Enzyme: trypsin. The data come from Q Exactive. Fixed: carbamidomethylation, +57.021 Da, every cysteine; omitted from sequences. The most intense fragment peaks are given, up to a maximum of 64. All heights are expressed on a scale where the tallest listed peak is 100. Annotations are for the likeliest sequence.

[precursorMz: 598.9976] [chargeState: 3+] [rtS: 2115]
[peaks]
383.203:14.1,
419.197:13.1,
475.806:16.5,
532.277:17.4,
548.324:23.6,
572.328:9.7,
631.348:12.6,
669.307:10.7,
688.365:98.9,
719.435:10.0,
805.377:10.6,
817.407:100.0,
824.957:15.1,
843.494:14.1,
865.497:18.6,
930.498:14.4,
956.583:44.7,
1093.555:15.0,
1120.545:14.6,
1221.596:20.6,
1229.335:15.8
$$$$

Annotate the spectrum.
[(532.277, "y4"), (631.348, "y5"), (688.365, "y6"), (817.407, "y7"), (930.498, "y8"), (1093.555, "y9"), (1221.596, "y10"), (865.497, "b7")]

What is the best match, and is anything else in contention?
FKGKLQYLEGVIDER, probability 0.99

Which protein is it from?
Lipoxygenase 2, chloroplastic (LOX2, P38418), residues 843 to 857; it is shared, with other genes numbering 4.

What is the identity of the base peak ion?
That peak, m/z 817.407, is y7: the last 7 residues (EGVIDER), charge 1+.